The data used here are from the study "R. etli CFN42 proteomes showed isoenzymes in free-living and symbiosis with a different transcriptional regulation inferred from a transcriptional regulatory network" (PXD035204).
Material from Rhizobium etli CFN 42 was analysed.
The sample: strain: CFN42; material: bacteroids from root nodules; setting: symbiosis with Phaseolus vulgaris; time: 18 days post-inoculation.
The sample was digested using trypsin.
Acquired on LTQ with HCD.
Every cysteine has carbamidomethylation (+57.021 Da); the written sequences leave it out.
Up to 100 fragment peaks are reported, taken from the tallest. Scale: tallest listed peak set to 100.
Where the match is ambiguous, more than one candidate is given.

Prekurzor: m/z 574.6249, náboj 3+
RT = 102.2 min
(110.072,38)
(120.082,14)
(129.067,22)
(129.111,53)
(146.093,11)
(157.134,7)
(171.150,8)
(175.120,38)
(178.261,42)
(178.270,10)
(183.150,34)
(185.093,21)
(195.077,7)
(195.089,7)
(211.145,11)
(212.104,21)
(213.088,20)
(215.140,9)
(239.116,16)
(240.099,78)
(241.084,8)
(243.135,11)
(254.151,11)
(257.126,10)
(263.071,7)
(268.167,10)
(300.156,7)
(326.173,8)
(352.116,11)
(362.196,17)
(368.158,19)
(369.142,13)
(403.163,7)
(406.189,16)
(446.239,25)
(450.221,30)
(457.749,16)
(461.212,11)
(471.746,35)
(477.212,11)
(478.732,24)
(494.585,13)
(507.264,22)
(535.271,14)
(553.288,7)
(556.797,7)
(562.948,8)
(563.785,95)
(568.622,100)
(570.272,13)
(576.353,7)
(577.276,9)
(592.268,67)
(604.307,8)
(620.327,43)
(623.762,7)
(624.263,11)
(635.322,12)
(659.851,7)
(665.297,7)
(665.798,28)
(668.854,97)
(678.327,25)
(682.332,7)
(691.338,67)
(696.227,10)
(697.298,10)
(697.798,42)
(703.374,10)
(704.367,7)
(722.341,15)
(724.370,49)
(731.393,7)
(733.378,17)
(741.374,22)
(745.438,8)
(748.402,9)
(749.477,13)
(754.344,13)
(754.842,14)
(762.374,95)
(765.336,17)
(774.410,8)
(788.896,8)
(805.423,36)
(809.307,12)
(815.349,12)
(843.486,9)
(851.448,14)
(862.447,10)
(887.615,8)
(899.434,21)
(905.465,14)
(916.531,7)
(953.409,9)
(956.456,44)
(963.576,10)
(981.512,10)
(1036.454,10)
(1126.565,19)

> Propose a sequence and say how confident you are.
QQEPLGLGHAVWCAR, probability 0.99

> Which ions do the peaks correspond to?
| m/z | ion |
|---|---|
| 175.120 | y1 |
| 406.189 | y3 |
| 592.268 | y4 |
| 691.338 | y5 |
| 762.374 | y6 |
| 899.434 | y7 |
| 450.221 | y7++ |
| 956.456 | y8 |
| 478.732 | y8++ |
| 535.271 | y9++ |
| 1126.565 | y10 |
| 563.785 | y10++ |
| 620.327 | y11++ |
| 668.854 | y12++ |
| 446.239 | y12+++ |
| 733.378 | y13++ |
| 257.126 | b2 |
| 724.370 | y13-H2O++ |
| 788.896 | y14-NH3++ |
| 239.116 | b2-H2O |
| 240.099 | b2-NH3 |
| 368.158 | b3-H2O |
| 369.142 | b3-NH3 |
| 635.322 | b6-H2O |
| 748.402 | b7-H2O |
| 805.423 | b8-H2O |
| 471.746 | b9-H2O++ |
| 507.264 | b10-H2O++ |
| 556.797 | b11-H2O++ |
| 568.622 | precursor-H2O+++ |
| 183.150 | internal PL-CO |
| 195.089 | internal GH |
| 211.145 | internal PL |
| 268.167 | internal PLG |
| 110.072 | immonium H |